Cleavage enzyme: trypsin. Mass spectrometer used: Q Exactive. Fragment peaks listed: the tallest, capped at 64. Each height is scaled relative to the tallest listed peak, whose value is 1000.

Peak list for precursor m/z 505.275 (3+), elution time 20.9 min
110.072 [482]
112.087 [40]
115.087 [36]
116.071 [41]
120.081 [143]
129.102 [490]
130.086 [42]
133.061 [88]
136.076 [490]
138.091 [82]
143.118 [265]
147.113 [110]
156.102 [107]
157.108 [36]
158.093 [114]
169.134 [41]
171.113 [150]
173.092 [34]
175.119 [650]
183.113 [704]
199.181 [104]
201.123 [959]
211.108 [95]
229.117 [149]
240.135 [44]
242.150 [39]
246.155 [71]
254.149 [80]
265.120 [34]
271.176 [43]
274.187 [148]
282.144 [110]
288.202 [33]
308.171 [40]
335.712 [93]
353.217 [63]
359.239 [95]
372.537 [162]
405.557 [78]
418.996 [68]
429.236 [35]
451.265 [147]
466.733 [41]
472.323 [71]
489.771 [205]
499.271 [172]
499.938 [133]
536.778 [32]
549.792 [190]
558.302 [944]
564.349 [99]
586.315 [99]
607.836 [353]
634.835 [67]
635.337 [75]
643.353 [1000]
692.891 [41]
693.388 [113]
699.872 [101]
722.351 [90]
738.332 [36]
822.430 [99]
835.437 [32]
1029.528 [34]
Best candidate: EVAVHREEIYLR (99%)
Mods: none
Calculated monoisotopic mass: 1512.8049 Da
Backbone bonds with an ion: 11 of 11
Measured neutral mass: 1512.803 Da
Order taken from the database: none
Fragment matches:
643.35  y10^2
201.12  a2
558.30  y8^2
175.12  y1
136.08  immonium Y
110.07  immonium H
607.84  y9^2
143.12  int. VA-CO
489.77  y7^2
549.79  y8-NH3^2
499.27  precursor-H2O^3
171.11  int. VA
229.12  b2
451.27  y3
158.09  y1-NH3
693.39  y5
282.14  b3-H2O
564.35  y4
822.43  y6
211.11  b2-H2O
405.56  y9^3
635.34  y10-NH3^2 iso1
634.84  y10-NH3^2
271.18  y2-NH3
692.89  y11^2
466.73  b8-H2O^2
308.17  int. AVH
112.09  immonium R-NH3
157.11  y1-H2O
429.24  y10^3
288.20  y2